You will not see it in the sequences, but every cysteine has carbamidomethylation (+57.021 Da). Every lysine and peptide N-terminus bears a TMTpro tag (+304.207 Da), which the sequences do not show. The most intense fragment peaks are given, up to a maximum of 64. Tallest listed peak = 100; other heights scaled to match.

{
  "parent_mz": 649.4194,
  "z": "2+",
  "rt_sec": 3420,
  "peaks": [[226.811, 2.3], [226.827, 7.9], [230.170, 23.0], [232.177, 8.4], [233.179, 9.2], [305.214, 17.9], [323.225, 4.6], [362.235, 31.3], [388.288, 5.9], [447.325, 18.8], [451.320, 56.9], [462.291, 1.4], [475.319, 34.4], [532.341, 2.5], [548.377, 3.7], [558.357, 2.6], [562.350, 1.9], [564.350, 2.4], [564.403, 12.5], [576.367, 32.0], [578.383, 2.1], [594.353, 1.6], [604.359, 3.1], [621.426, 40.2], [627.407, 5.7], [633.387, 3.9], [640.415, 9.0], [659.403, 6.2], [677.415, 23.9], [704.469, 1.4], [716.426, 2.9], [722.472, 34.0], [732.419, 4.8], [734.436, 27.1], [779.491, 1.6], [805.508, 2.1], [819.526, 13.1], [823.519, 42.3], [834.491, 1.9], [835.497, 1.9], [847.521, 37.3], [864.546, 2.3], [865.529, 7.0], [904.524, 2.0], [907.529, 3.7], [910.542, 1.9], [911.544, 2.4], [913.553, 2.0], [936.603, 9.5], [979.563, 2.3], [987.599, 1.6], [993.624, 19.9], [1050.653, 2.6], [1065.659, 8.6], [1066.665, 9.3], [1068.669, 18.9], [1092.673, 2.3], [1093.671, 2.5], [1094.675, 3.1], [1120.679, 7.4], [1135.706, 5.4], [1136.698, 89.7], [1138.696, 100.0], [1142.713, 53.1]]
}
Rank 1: GITTGLK (99%)
Molecular formula: C46[13C]14H106N10[15N]4O16
Precursor error: -1.5 ppm
Backbone bonds with an ion: 6 of 6
Precursor neutral mass: 1296.824 Da
Order not shown by the fragments: none
Explained peaks:
- 451.320: y1
- 564.403: y2
- 621.426: y3
- 722.472: y4
- 823.519: y5
- 936.603: y6
- 362.235: b1
- 475.319: b2
- 576.367: b3
- 677.415: b4
- 734.436: b5
- 847.521: b6
- 704.469: y4-H2O
- 805.508: y5-H2O
- 558.357: b3-H2O
- 659.403: b4-H2O
- 716.426: b5-H2O
- 447.325: a2
- 548.377: a3
- 819.526: a6
- 640.415: precursor-H2O++
- 305.214: cleaved tag

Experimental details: This one is from Bdellovibrio bacteriovorus HD100. The sample: strain: HD100 and K-12 MG1655; material: cell pellet; genotype: wild type; medium: Ca/HEPES buffer. Enzyme: trypsin. Acquisition instrument: Orbitrap Fusion Lumos.